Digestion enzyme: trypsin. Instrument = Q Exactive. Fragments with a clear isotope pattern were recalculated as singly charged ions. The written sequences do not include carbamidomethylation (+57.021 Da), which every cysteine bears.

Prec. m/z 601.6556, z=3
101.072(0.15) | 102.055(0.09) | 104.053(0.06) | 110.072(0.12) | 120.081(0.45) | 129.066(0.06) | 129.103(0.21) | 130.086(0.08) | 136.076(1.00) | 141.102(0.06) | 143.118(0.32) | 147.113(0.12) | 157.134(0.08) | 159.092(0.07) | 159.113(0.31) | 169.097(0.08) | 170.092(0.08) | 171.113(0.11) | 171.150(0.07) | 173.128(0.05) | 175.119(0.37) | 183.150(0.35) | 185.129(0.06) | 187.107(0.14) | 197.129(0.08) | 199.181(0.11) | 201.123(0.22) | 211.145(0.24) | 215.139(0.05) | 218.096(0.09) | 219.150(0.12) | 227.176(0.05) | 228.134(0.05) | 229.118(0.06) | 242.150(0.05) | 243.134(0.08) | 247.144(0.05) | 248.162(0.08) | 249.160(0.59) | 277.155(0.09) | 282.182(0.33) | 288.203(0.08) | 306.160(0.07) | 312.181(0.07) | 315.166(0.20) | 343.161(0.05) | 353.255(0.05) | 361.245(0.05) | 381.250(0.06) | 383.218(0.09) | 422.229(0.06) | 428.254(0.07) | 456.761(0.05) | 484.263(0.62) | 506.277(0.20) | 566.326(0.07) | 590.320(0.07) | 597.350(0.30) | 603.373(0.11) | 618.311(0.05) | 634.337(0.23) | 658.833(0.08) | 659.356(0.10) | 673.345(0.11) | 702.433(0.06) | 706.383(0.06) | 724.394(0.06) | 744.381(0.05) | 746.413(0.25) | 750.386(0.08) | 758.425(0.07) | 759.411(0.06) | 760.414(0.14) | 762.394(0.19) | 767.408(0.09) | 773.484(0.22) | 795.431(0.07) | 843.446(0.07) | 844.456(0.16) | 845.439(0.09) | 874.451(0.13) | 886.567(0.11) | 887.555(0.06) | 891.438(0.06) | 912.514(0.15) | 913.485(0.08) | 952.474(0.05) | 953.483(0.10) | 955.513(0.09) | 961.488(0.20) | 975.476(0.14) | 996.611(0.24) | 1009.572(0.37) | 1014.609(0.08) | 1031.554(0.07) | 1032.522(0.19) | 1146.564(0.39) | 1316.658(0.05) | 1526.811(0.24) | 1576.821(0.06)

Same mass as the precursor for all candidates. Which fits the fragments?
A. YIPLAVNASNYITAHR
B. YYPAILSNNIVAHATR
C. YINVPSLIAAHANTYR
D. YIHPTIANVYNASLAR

Answer: A (YIPLAVNASNYITAHR). Tally of matched b and y ions: 14 for A, 2 for B, 4 for C and 3 for D.

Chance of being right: 99%
Labelled peaks: y1 (175.119) | y2 (312.181) | y3 (383.218) | y4 (484.263) | y5 (597.350) | y6 (760.414) | y7 (874.451) | y8 (961.488) | y9 (1032.522) | y10 (1146.564) | y12 (1316.658) | y12 2+ (658.833) | y14 (1526.811) | b2 (277.155) | y13-H2O 2+ (706.383) | a2 (249.160) | internal-PLA (282.182) | internal-PLAV (381.250) | Imm-H (110.072) | Imm-Y (136.076)